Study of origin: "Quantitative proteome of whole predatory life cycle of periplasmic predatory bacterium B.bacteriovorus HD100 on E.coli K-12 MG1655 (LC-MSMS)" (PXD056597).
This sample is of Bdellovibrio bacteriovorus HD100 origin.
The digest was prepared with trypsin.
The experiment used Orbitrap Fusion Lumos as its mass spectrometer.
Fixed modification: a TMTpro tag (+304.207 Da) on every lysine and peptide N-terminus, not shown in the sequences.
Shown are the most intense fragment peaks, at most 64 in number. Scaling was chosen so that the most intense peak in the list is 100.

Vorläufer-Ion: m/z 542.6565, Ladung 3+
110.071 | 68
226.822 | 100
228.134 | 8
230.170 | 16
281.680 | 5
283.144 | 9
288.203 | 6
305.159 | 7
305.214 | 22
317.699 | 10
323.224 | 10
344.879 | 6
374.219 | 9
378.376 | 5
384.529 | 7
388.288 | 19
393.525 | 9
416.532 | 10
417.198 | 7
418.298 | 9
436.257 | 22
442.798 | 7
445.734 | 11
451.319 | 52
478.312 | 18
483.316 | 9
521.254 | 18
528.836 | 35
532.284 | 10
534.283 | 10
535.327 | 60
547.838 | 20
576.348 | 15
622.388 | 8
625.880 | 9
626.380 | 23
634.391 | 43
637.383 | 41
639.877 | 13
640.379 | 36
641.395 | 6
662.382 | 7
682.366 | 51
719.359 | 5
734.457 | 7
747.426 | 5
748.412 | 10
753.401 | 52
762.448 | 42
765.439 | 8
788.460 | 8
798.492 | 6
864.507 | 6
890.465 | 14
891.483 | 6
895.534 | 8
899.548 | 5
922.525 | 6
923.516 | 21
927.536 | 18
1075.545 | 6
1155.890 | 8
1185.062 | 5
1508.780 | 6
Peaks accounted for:
mz,ion
281.680,y2-H2O^2
305.214,tag ion
374.219,y4-H2O^2
436.257,b1
451.319,y1
535.327,b2
634.391,b3
637.383,y3
734.457,a4
747.426,y4-H2O
748.412,y4-NH3
762.448,b4
765.439,y4
864.507,y5
Best match: MVVQVQGEK
ID confidence: 0.99
Other possibilities: none
Chemical formula: C59[13C]14H126N14[15N]4O20S; Intensity explained: 30%; Source protein: HEAT repeat domain-containing protein (Bd2686, Q6MJT2); Species: Bdellovibrio bacteriovorus; Neutral mass: 1624.948 Da; Order taken from the database: G7-E8
Another precursor seems to contribute: IDKEGQHAFVNFR/4 at m/z 543.06, with y5 682.366, y6 753.401, y7 890.465, y9 1075.545